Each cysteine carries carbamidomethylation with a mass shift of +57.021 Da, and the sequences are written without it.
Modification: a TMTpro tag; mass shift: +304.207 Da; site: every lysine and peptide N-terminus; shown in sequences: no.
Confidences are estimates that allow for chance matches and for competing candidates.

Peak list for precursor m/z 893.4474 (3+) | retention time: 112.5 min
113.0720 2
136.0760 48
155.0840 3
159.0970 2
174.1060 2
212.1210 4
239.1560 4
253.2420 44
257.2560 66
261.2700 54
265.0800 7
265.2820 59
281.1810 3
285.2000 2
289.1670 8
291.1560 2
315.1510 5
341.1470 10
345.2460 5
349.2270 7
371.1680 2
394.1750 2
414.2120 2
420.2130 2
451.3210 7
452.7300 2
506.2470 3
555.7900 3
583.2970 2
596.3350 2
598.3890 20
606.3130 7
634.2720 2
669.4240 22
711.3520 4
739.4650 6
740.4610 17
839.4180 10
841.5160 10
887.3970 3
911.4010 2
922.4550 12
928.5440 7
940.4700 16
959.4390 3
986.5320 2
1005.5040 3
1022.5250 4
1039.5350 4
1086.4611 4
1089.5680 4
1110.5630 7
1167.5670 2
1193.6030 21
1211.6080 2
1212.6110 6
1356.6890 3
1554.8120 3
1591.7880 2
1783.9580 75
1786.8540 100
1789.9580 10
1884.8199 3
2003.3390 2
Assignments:
451.3210 y1+
598.3890 y2+
669.4240 y3+
740.4610 y4+
841.5160 y5+
928.5440 y6+
596.3350 b2+
711.3520 b3+
839.4180 b4+
940.4700 b5+
1039.5350 b6+
1110.5630 b7+
1211.6080 b8+
922.4550 b5-H2O+
1022.5250 b6-NH3+
1193.6030 b8-H2O+
1356.6890 b9-H2O+
136.0760 imm. Y
Call: QYDQTVATYESCSTAAFK (confidence 0.99)
PTMs: only the fixed ones
Calculated monoisotopic mass: 2677.3191 Da
Error: +0.5 ppm
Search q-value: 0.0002
Protein match: Carnitine O-palmitoyltransferase 2, mitochondrial (Cpt2, G3GTN3)
Protein's organism: Cricetulus griseus
Neutral mass: 2677.320 Da
Residues the ladder does not order: Q1-Y2, Y9-C12

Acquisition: Sampled organism(s): Cricetulus griseus. Sample conditions: run type: fraction series; strain: CHO-K1 GS; material: cells; extract: tryptic peptides, high pH reversed-phase fraction; fraction: fraction 2. Proteins were cut into peptides with trypsin. Instrument used: timsTOF Pro.